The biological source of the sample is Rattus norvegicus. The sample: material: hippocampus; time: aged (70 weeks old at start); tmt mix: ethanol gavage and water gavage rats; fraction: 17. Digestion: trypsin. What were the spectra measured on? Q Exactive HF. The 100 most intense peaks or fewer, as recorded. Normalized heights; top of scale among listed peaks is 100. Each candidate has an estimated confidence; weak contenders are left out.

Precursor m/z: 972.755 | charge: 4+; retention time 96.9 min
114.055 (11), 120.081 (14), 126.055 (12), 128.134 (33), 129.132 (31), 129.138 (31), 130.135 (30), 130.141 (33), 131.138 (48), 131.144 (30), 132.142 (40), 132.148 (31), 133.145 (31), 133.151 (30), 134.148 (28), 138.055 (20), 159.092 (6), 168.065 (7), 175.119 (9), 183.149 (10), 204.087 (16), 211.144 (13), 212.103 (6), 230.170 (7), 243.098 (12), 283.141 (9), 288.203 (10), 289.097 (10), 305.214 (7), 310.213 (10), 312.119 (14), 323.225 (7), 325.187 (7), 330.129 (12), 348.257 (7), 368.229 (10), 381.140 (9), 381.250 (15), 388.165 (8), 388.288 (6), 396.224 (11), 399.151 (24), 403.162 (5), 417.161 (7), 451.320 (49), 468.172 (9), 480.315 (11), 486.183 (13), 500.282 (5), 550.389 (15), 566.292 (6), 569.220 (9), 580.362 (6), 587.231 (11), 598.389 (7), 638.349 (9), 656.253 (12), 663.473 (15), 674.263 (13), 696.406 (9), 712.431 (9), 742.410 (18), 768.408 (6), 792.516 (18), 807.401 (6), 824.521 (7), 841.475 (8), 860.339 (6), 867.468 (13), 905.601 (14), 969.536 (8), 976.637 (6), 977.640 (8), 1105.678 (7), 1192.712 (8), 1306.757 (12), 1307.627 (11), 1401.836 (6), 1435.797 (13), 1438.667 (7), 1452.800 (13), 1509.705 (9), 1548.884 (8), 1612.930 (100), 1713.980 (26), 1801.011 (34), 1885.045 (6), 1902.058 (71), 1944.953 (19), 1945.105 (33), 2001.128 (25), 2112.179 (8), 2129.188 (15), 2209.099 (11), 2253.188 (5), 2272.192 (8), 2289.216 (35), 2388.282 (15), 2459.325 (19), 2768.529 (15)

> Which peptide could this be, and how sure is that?
[+42.0106]-AESSSTSWELPLVAVC[+57.0215]QVTSTPNK[+304.2071]QENFK[+304.2071] 99%

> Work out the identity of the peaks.
y1 451.320, y2 598.389, y3 712.431, y4 841.475, y5 969.536, y6 1401.836, y8 1612.930, y9 1713.980, y10 1801.011, y11 1902.058, y12 2001.128, y13 2129.188, y14 2289.216, y15 2388.282, y16 2459.325, y19 2768.529, b1 114.055, b2 243.098, b3 330.129, b4 417.161, y11-NH3 1885.045, y14-NH3 2272.192, b3-H2O 312.119, b4-H2O 399.151, b5-H2O 486.183, b6-H2O 587.231, b7-H2O 674.263, b8-H2O 860.339, internal LP-CO 183.149, internal LP 211.144, internal PN 212.103, internal C[+57.0215]Q 289.097, internal PLV 310.213, internal PLVA 381.250, internal VC[+57.0215]Q 388.165, internal SWE 403.162, internal PLVAV 480.315, Imm-F 120.081, Imm-W 159.092, tag ion 305.214, reporter 128.134, reporter 129.132, reporter 129.138, reporter 130.135, reporter 130.141, reporter 131.138, reporter 131.144, reporter 132.142, reporter 132.148, reporter 133.145, reporter 133.151, reporter 134.148

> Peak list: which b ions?
b1, b2, b3 and b4.

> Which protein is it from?
Deaminated glutathione amidase (Nit1, Q7TQ94), residues 38 to 66.

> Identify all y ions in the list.
y1, y2, y3, y4, y5, y6, y8, y9, y10, y11, y12, y13, y14, y15, y16 and y19.

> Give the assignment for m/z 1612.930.
What appears at m/z 1612.930 is y8, namely the last 8 residues (PNKQENFK), charge 1+.